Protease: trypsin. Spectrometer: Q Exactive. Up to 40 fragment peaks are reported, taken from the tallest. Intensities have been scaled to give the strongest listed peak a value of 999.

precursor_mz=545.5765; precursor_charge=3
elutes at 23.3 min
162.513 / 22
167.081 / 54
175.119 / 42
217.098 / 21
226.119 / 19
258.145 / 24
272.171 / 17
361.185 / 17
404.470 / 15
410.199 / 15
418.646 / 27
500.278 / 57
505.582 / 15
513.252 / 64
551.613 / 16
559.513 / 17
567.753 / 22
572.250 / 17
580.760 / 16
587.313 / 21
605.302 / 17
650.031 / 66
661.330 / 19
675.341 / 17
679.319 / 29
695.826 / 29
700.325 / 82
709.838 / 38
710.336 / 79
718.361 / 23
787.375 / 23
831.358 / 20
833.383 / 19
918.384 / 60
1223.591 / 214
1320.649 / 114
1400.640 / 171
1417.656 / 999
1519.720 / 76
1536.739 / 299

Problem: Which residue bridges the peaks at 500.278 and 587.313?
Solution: The residue matching the gap of 87.035 is serine (S), residue mass 87.032.

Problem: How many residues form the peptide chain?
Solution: Length: 13 residues.

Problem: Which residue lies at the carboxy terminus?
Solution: K (lysine).

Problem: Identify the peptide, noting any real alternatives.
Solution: FS[Phospho]PPRHDMSPQQK - confident, 99%

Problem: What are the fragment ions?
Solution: 1223.591 is y10, 1320.649 is y11, 500.278 is y4, 695.826 is b12-H3PO4^2, 258.145 is y2-NH3, 718.361 is y6, 567.753 is b10-H3PO4^2, 587.313 is y5, 217.098 is b2-H3PO4, 833.383 is y7, 410.199 is b7-H3PO4^2